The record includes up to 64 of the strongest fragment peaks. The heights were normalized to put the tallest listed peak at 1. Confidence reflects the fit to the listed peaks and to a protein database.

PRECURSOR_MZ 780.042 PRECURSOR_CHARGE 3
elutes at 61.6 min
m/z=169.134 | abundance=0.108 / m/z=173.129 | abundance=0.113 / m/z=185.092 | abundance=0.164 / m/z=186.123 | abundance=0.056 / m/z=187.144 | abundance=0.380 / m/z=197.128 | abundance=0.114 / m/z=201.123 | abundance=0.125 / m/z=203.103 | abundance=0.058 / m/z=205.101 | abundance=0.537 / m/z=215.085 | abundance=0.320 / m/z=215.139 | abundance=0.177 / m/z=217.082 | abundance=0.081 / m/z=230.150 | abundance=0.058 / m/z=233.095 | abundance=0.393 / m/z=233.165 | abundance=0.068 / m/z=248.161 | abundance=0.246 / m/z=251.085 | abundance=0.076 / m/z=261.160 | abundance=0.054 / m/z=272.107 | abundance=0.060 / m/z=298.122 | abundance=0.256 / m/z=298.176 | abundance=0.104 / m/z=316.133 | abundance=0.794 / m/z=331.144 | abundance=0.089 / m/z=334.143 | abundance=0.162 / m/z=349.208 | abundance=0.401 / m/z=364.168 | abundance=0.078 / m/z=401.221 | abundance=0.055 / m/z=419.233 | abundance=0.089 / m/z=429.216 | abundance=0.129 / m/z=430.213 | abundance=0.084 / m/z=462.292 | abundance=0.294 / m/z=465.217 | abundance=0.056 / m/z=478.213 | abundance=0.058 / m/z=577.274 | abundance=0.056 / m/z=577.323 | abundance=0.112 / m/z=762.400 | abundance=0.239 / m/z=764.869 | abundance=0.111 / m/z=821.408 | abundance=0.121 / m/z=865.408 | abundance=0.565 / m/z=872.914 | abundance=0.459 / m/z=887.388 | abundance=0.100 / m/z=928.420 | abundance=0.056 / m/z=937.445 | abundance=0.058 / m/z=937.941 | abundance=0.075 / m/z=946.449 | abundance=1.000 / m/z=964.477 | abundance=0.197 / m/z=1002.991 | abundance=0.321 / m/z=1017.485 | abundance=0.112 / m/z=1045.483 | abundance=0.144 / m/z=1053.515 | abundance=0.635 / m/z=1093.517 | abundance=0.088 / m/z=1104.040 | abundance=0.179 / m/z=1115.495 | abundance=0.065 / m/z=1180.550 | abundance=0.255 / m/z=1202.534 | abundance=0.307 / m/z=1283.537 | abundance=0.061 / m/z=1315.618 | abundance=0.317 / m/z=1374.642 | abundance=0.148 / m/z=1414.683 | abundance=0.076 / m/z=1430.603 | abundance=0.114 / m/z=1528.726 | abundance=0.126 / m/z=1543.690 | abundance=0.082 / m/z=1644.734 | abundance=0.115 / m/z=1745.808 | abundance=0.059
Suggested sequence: MTTLFCINVLSEVCGQDITTK + a sodium ion in place of a proton (+21.982 Da) (site open)
Estimated confidence: 90%
From protein: Serine/threonine-protein phosphatase 2A 65 kDa regulatory subunit A alpha isoform (Ppp2r1a, Q76MZ3)
Position in protein: 499-519
Taxon: Mus musculus
Peak assignments:
946.449,y17^2
316.133,b3-18
1053.515,y19^2
865.408,y8
205.101,a2
872.914,y16^2
349.208,y3
233.095,b2
187.144,int(TL-28)
1002.991,y18^2
215.085,b2-18
1315.618,y12
1202.534,y11
462.292,y4
248.161,y2
762.400,y7
964.477,y9
1104.040,y20^2
215.139,int(TL)
185.092,int(TT-18)
334.143,b3
1374.642,b12
429.216,b4-18
1528.726,y14
201.123,int(LS)
821.408,y15^2
197.128,int(TL-18)
173.129,int(LS-28)
577.323,y5
764.869,y14^2
331.144,int(CIN)
430.213,int(CINV)
364.168,int(LFC)
251.085,int(FC)
1414.683,y13
937.941,y17-17^2
233.165,int(LF-28)
1115.495,y10
203.103,int(TT)
230.150,y2-18
478.213,int(FCIN)
937.445,y17-18^2
465.217,int(TLFC)
261.160,int(LF)

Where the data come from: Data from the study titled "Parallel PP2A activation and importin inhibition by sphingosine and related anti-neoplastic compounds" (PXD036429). Source species: Mus musculus. Sample details: material: recombinant PPP2R1A protein; treatment: 893-diazirine UV crosslinking; dose: 10 µM probe. Digestion protease: trypsin. Setup: Q Exactive HF, HCD.